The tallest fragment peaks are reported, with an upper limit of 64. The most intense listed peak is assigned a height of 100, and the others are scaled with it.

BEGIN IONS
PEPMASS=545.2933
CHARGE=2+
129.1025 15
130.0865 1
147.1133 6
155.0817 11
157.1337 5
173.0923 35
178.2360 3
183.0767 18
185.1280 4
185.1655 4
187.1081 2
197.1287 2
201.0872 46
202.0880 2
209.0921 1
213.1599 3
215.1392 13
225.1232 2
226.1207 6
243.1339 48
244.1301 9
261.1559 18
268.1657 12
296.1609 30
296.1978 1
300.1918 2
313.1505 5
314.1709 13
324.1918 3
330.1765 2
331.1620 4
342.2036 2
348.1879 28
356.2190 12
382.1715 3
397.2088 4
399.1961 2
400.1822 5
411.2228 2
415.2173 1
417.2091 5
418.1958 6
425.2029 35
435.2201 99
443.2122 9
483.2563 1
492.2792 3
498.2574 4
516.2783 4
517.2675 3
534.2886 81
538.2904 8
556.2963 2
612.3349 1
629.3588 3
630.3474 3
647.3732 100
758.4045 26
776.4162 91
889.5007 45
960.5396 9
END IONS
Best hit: EALELVSSNK, probability 0.99
Mods: none; Formula: C46H80N12O18; Monoisotopic mass: 1088.5714 Da; Precursor error: +0.6 ppm; Explained intensity: 93%; Bond coverage: 9 of 9; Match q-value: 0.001; Protein: S-formylglutathione hydrolase (LOC113492641, A0A7E5VCK3); Location: 33-42; Organism: Trichoplusia ni; Neutral mass: 1088.572 Da; Order not fixed by the main ion series: none
Fragment ions: [(129.1025, "y1-H2O"), (130.0865, "y1-NH3"), (147.1133, "y1"), (157.1337, "int AL-CO"), (173.0923, "a2"), (183.0767, "b2-H2O"), (185.1280, "int AL"), (185.1655, "int LV-CO"), (187.1081, "int VS"), (201.0872, "b2"), (202.0880, "b2 iso1"), (213.1599, "int LV"), (215.1392, "int LE-CO"), (225.1232, "int LE-H2O"), (243.1339, "int LE"), (244.1301, "y2-NH3"), (261.1559, "y2"), (296.1609, "b3-H2O"), (300.1918, "int LVS"), (314.1709, "b3"), (324.1918, "y6++"), (330.1765, "y3-H2O"), (331.1620, "y3-NH3"), (342.2036, "int ELV"), (348.1879, "y3"), (356.2190, "int LEL"), (415.2173, "a4"), (417.2091, "y4-H2O"), (418.1958, "y4-NH3"), (425.2029, "b4-H2O"), (435.2201, "y4"), (443.2122, "b4"), (516.2783, "y5-H2O"), (517.2675, "y5-NH3"), (534.2886, "y5"), (538.2904, "b5-H2O"), (556.2963, "b5"), (629.3588, "y6-H2O"), (630.3474, "y6-NH3"), (647.3732, "y6"), (758.4045, "y7-H2O"), (776.4162, "y7"), (889.5007, "y8"), (960.5396, "y9")]

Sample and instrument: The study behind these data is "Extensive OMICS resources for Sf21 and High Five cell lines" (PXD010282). The study's record names Spodoptera frugiperda and Trichoplusia ni. Sample conditions: strain: High Five; material: cells; extract: tryptic peptides, high pH reversed-phase prefractionated; method: MaxQuant Andromeda peak list, HCD FTMS. The proteins were cleaved with trypsin. Peaks come from MaxQuant's processed lists, in which most multiply charged fragments are given as 1+.